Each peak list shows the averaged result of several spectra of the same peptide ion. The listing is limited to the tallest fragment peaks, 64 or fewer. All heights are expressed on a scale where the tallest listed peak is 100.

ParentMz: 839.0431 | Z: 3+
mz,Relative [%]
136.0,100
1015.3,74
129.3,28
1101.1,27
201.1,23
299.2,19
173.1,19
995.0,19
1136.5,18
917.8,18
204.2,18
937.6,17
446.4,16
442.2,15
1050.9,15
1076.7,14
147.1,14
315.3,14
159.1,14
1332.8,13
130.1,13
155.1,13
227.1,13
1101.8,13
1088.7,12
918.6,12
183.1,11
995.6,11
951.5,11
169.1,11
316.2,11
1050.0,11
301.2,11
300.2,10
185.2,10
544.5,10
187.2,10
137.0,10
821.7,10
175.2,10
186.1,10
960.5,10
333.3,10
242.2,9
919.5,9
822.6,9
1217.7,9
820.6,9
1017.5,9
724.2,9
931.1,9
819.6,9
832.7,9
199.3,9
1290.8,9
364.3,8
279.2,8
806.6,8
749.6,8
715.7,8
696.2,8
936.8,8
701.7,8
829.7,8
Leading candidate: EAYYDAEDLLDEHEYNVLEGK
Confidence in the match: almost certain
Modified residues: none
Theoretical neutral mass: 2514.1074 Da
Intensity explained: 36%
Backbone bonds with an ion: 12 of 20
Assigned peaks:
136.0 → immonium Y
147.1 → y1
173.1 → a2
183.1 → b2-H2O
187.2 → y2-NH3
201.1 → b2
204.2 → y2
315.3 → y3-H2O
333.3 → y3
364.3 → b3
446.4 → y4
937.6 → y16²⁺
951.5 → y8
995.0 → y17²⁺
1076.7 → y18²⁺
1088.7 → y9
1217.7 → y10
1332.8 → y11

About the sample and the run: This sample is of Zea mays origin. Fragmented using HCD. Low-resolution MS/MS; allow 0.5 m/z on fragment masses.